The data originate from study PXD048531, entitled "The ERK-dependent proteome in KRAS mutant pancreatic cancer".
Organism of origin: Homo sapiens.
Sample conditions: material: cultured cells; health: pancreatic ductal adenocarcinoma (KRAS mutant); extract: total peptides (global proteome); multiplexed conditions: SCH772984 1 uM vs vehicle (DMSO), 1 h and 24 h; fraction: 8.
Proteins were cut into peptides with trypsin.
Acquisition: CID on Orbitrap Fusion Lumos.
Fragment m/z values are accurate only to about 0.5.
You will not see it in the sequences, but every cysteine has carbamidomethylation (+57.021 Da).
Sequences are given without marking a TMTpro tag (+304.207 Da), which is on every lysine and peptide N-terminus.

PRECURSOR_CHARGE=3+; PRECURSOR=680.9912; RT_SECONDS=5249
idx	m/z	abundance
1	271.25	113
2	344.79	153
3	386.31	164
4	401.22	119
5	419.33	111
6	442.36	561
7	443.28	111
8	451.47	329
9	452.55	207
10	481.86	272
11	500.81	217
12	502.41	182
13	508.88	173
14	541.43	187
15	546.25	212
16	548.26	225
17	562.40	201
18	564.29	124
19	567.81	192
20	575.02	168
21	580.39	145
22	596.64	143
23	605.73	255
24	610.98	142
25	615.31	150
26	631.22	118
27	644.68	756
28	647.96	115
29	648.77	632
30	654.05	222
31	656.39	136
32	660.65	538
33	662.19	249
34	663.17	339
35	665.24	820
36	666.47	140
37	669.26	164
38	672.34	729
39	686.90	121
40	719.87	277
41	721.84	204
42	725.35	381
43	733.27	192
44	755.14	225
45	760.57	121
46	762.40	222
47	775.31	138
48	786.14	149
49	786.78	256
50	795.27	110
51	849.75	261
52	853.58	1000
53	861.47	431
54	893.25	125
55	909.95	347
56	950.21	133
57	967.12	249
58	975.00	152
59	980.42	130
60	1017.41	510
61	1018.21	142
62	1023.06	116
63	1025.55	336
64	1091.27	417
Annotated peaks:
| m/z | ion |
|---|---|
| 401.22 | y3 +PER |
| 502.41 | y4 +T |
| 733.27 | y6 +AC |
| 893.25 | y7 +C |
| 419.33 | b1 +N |
| 575.02 | b7^2 |
Peptide: NWPFLEGCACTPER, fairly confident
Modifications: only the fixed ones; Molecular formula: C83[13C]7H134N22[15N]2O26S2; Calculated monoisotopic mass: 2039.9518 Da; Precursor error: -0.0 ppm; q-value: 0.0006; Species: Homo sapiens; Order not fixed by the main ion series: W2-G7, A9-C10, P12-R14